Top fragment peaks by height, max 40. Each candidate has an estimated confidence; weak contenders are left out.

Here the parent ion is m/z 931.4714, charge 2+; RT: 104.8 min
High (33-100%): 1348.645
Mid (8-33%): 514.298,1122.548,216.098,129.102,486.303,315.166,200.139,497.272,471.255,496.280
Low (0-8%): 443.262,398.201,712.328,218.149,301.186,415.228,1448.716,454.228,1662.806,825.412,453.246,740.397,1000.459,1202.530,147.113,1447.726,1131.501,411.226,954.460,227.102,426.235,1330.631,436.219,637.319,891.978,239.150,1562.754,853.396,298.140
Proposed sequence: AKTNVPEPAELSEFMAK
Confidence: 99%
Other candidates: none found
Modifications: none | Elemental formula: C82H132N20O27S | Theoretical neutral mass: 1860.9292 Da | Error: -0.5 ppm | Intensity explained: 82% | Cleavages seen: 10 of 16 | Measured neutral mass: 1860.928 Da | Residues the ladder does not order: A1-K2, P6-E7, P8-A9, S12-M15
Identified fragments: 1348.65 = y12, 514.30 = b5, 1122.55 = y10, 216.10 = TN internal, 129.10 = y1-H2O, 486.30 = a5, 315.17 = TNV internal, 200.14 = b2, 497.27 = b5-NH3, 443.26 = KTNV internal, 398.20 = b4-NH3, 712.33 = y6, 218.15 = y2, 301.19 = b3, 415.23 = b4, 1662.81 = y15, 825.41 = y7, 740.40 = b7, 147.11 = y1, 1447.73 = y13, 411.23 = PAEL internal, 954.46 = y8, 227.10 = PE internal, 1330.63 = y12-H2O, 637.32 = PEPAEL internal, 298.14 = EPA internal

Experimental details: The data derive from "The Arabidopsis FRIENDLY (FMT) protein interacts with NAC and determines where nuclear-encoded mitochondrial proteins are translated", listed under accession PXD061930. Derived from Arabidopsis thaliana. The sample: material: seedlings; time: 8 days growth, 6 h biotin labelling; medium: liquid medium; extract: streptavidin-purified biotinylated proteins, on-bead trypsin digest. Proteins were proteolysed with trypsin. Data acquired on Q Exactive Plus.